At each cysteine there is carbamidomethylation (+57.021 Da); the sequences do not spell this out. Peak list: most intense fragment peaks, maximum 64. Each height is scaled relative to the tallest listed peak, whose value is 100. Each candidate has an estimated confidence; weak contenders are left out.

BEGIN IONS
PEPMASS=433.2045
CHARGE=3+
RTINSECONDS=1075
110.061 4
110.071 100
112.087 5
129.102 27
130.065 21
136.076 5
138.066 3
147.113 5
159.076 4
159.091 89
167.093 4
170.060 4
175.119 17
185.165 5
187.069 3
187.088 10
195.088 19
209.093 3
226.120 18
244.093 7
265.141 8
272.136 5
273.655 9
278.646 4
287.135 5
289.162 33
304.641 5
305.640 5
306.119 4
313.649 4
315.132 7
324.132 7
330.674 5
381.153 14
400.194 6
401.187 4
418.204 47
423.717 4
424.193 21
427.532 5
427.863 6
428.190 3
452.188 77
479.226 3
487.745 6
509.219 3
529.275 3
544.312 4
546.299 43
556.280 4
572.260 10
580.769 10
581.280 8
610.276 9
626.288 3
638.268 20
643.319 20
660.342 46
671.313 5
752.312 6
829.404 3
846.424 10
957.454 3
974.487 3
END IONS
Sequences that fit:
1) HGEGAWNKENR (almost certain)
Precursor error: -3.3 ppm
Share of listed intensity explained: 80%
Cleavages seen: 10 of 10
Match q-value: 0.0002
Protein: Bisphosphoglycerate mutase (BPGM, P07738)
Position in protein: 11-21
Organism: Homo sapiens
Observed mass: 1296.592 Da
Peak assignments: y1 175.119, y2 289.162, y3 418.204, y4 546.299, y4^2+ 273.655, y5 660.342, y5^2+ 330.674, y6 846.424, y6^2+ 423.717, y8 974.487, y8^2+ 487.745, y10^2+ 580.769, b2 195.088, b3 324.132, b4 381.153, b5 452.188, b6 638.268, b7 752.312, y2-NH3 272.136, y3-H2O 400.194, y4-NH3 529.275, y4-NH3^2+ 265.141, y5-NH3 643.319, y6-NH3 829.404, y8-NH3 957.454, y8-NH3^2+ 479.226, y10-NH3^2+ 572.260, b3-H2O 306.119, a2 167.093, a5 424.193, a6 610.276, prec-NH3^3+ 427.532, int EN 244.093, int GEGA 315.132, imm(H) 110.071, imm(R-NH3) 112.087, imm(W) 159.091, prec-NH3^3+ M+1 427.863

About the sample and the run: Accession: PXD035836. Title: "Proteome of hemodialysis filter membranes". Sample from Homo sapiens. Dialyzers rinsed with saline, adsorbed proteins eluted with chaotropic buffer; SP3 digestion with trypsin/LysC, peptide desalting; nanoLC C18 reversed phase, label-free DDA on Orbitrap Fusion Lumos or Orbitrap Exploris 480 with FAIMS (-40/-60 V), technical duplicates. Sample details: material: hemodialysis membrane eluate; clinical group: end stage renal disease; treatment: hemodialysis; extract: chaotropic buffer elution; time: day 9; method: Orbitrap Exploris 480 with FAIMS. Proteolysis was carried out with trypsin. Fragmentation type: HCD.